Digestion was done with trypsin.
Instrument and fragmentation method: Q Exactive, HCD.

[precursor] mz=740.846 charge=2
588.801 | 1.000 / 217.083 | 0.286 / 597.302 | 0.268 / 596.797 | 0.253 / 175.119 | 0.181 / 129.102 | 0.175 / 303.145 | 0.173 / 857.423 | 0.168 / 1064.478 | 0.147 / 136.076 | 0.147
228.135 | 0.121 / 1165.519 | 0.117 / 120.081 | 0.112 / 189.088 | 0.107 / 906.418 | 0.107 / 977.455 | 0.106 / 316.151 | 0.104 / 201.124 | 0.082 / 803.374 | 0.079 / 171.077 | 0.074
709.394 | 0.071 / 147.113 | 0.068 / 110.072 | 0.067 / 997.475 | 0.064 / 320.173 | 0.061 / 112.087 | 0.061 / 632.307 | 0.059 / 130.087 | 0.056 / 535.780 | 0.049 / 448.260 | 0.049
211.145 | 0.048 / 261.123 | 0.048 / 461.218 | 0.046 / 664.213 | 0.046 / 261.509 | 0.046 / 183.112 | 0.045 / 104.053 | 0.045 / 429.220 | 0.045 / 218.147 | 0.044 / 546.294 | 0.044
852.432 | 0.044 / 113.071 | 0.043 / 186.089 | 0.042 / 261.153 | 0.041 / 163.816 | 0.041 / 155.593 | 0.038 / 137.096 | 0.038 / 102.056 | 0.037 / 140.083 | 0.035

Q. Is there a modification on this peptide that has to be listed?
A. Negative.

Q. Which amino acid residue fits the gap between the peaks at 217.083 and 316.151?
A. The spacing of 99.068 matches valine (V), whose residue mass is 99.068.

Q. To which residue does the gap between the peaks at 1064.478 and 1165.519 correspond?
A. Between the peaks lies a gap of 101.041, matching threonine (T), for which the residue mass is 101.048.

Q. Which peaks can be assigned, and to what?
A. b2 (217.083); y1-H2O (129.102); y10 (1064.478); y11 (1165.519); a2 (189.088); y8 (906.418); y9 (977.455); b3 (316.151); y1 (147.113); y1-NH3 (130.087); y4 (448.260); imm M (104.053); imm E (102.056)

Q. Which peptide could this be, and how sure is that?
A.
1. TDVTSAEDVDAMVK | 99%

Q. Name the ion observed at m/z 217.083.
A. m/z 217.083: b2, the first 2 residues (TD), charge 1+.

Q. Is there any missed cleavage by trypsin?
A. Missed sites: 0.

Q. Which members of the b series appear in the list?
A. b2 and b3.